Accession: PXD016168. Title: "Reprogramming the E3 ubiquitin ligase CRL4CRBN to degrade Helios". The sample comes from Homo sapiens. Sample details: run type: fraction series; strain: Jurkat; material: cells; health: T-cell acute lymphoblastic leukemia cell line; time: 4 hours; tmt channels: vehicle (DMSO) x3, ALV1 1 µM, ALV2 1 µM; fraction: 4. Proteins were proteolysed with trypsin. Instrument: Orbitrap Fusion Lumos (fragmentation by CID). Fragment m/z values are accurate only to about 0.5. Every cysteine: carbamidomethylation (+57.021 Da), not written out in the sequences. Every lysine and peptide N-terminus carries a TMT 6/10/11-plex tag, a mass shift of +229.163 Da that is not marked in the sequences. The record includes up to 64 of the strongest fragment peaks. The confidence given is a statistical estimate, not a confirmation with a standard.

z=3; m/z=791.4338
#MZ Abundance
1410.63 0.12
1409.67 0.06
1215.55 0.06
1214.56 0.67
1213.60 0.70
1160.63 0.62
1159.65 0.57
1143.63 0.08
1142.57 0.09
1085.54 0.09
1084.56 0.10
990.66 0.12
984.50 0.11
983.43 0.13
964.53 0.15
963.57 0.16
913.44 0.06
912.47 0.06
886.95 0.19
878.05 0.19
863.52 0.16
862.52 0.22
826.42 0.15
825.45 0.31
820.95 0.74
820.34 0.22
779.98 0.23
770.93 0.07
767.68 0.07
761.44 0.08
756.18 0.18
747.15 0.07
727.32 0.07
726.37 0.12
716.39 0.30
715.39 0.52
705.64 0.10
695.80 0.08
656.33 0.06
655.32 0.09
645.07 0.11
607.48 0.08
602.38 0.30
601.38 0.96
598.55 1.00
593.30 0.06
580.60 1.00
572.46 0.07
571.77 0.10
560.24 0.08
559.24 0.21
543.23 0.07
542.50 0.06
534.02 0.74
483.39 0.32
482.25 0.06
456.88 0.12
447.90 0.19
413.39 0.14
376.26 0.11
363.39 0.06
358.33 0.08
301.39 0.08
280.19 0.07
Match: QPAEAVSATEPVTFNPQK
Assignment confidence: 0.99
Next best: n/a
Calculated mass: 2371.2789 Da; Precursor error: +0.3 ppm; Protein: Nephrocystin-4 (NPHP4, O75161); Taxon: Homo sapiens; Neutral mass: 2371.280 Da
Matched peaks: 301.39 [y3 2+]; 376.26 [y1]; 413.39 [b6 2+]; 456.88 [b7 2+]; 482.25 [y6 2+]; 534.02 [b9-H2O 2+]; 543.23 [b9 2+]; 580.60 [y8 2+]; 598.55 [b10-H2O 2+]; 601.38 [y3]; 602.38 [y3 isotope]; 607.48 [b10 2+]; 645.07 [y9 2+]; 655.32 [b4]; 695.80 [y10 2+]; 705.64 [b12 2+]; 715.39 [y4]; 716.39 [y4 isotope]; 726.37 [b5]; 727.32 [b5 isotope]; 756.18 [b13 2+]; 820.34 [b14-H2O 2+]; 825.45 [b6]; 826.42 [b6 isotope]; 862.52 [y5]; 886.95 [b15 2+]; 912.47 [b7]; 963.57 [y6]; 983.43 [b8]; 1084.56 [b9]; 1085.54 [b9 isotope]; 1142.57 [y8-NH3]; 1159.65 [y8]; 1213.60 [b10]; 1214.56 [b10 isotope]; 1409.67 [b12]